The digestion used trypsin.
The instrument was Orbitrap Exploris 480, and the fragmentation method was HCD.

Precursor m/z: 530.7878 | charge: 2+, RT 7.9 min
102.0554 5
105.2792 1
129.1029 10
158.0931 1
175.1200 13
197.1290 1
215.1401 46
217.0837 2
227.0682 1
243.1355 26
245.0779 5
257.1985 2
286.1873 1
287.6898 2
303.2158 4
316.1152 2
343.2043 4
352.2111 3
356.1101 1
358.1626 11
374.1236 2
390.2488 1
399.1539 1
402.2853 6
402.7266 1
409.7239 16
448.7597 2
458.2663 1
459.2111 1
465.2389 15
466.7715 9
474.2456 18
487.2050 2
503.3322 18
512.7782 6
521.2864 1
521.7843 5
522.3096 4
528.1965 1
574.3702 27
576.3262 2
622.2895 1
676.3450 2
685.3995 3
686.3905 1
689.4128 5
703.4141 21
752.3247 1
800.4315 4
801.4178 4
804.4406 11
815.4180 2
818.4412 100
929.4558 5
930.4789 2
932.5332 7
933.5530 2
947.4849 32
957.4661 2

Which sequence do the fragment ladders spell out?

The precursor ion at m/z 530.7878 carries charge 2+, so its neutral mass is 1059.561 Da.

The y ions, taken from the C-terminus, build up from water plus a proton (19.018):
y1 175.1200: +156.1022 = R
y2 303.2158: +128.0958 = K
y3 402.2853: +99.0695 = V
y4 503.3322: +101.0469 = T
y5 574.3702: +71.0380 = A
y6 703.4141: +129.0439 = E
y7 818.4412: +115.0271 = D
y8 947.4849: +129.0437 = E
Gap from the last y ion to MH+: 113.08 = L/I

We read the b series from the N-terminus, starting from a proton (1.007):
b2 243.1355: +242.1282 = a gap (could be E + L/I, or K + N, in either order)
b3 358.1626: +115.0271 = D
b4 487.2050: +129.0424 = E

Spectrum assigned to LEDEATVKR (calc. 1059.556 Da). Telling L from I takes more than these masses.

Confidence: 0.99
Peaks accounted for:
- imm(E), 102.06
- y1-NH3, 158.09
- y1, 175.12
- a2, 215.14
- int ED-CO, 217.08
- int ED-H2O, 227.07
- b2, 243.14
- int ED, 245.08
- y2-NH3, 286.19
- y5²⁺, 287.69
- y2, 303.22
- int DEA, 316.12
- y6-H2O²⁺, 343.20
- y6²⁺, 352.21
- int EDE-H2O, 356.11
- b3, 358.16
- int EDE, 374.12
- y3, 402.29
- y7²⁺, 409.72
- a4, 459.21
- y8-H2O²⁺, 465.24
- y8²⁺, 474.25
- b4, 487.21
- y4, 503.33
- p-H2O²⁺, 521.78
- y5, 574.37
- y6-H2O, 685.40
- y6-NH3, 686.39
- y6, 703.41
- y7-H2O, 800.43
- y7-NH3, 801.42
- y7, 818.44
- y8, 947.48